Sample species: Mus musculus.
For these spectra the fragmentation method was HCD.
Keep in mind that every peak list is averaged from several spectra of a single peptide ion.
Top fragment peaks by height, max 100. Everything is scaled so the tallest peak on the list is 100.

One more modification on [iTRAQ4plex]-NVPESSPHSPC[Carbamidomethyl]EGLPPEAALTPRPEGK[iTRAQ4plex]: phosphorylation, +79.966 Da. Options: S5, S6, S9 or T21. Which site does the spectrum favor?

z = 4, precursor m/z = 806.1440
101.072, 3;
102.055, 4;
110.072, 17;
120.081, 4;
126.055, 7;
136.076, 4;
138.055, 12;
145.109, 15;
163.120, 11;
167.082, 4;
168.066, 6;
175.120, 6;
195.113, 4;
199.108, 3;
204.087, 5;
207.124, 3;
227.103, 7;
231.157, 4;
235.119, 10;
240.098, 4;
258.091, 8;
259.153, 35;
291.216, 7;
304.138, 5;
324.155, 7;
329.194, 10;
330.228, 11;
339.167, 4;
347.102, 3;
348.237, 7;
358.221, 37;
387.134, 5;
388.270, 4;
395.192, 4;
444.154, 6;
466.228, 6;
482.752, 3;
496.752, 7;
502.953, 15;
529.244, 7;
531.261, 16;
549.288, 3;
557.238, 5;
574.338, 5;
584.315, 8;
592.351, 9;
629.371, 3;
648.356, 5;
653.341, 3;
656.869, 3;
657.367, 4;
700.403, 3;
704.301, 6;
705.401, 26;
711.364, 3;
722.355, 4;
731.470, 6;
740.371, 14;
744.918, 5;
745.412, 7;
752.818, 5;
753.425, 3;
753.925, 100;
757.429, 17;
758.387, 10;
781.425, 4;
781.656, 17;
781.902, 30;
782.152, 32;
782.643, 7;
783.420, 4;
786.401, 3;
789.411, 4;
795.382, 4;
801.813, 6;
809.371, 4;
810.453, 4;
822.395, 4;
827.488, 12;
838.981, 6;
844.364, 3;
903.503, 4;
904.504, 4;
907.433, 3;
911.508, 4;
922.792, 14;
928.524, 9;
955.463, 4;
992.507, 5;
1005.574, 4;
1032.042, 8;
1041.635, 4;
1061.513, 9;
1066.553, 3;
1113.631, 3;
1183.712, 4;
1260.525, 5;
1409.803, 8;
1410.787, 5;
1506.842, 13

Ion(s) b8^2 at 496.752, b6 at 758.387 and b8 at 992.507: match for S9, no match for S6. The site that agrees with b8^2 at 496.752, b6 at 758.387 and b8 at 992.507 is S9 and not S5. The observation of y13^3 at 502.953, y12^2 at 705.401 and y13^2 at 753.925 is consistent with S9 and inconsistent with T21. It is on S9, making the peptide [iTRAQ4plex]-NVPESSPHS[Phospho]PC[Carbamidomethyl]EGLPPEAALTPRPEGK[iTRAQ4plex].

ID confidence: 98%
Fragment ions: 291.216 (y1 +K[iTRAQ4plex]); 348.237 (y2 +G); 574.338 (y4 +PE); 827.488 (y6 +PR); 928.524 (y7 +T); 1041.635 (y8 +L); 1183.712 (y10 +AA); 592.351 (y10^2); 656.869 (y11^2 +E); 1409.803 (y12 +P); 705.401 (y12^2); 1506.842 (y13 +P); 753.925 (y13^2); 502.953 (y13^3); 838.981 (y15^2 +GL); 903.503 (y16^2 +E); 1032.042 (y18^2 +PC[Carbamidomethyl]); 955.463 (y25^3); 259.153 (b1 +[iTRAQ4plex]-N); 358.221 (b2 +V); 584.315 (b4 +PE); 758.387 (b6 +SS); 992.507 (b8 +PH); 496.752 (b8^2); 801.813 (b13^2); 911.508 (y7-NH3); 648.356 (y11-NH3^2); 744.918 (y13-H2O^2); 745.412 (y13-NH3^2); 1066.553 (y19-H3PO4^2); 653.341 (b5-H2O); 740.371 (b6-H2O); 1061.513 (b9-H3PO4); 531.261 (b9-H3PO4^2); 809.371 (b14-H3PO4^2); 231.157 (a1); 330.228 (a2); 781.656 (precursor-H3PO4^4); 195.113 (int. PP); 199.108 (int. TP); 207.124 (int. PH-CO); 227.103 (int. PE); 235.119 (int. PH); 258.091 (int. PC[Carbamidomethyl]); 324.155 (int. PPE); 347.102 (int. C[Carbamidomethyl]EG); 387.134 (int. PC[Carbamidomethyl]E); 395.192 (int. PPEA); 444.154 (int. PC[Carbamidomethyl]EG); 466.228 (int. PPEAA); 557.238 (int. PC[Carbamidomethyl]EGL); 102.055 (Imm-E); 110.072 (Imm-H); 145.109 (intact tag); 657.367 (y11^2 13C); 781.902 (precursor-H3PO4^4 13C); 782.152 (precursor-H3PO4^4 13C2); 1410.787 (y12 13C)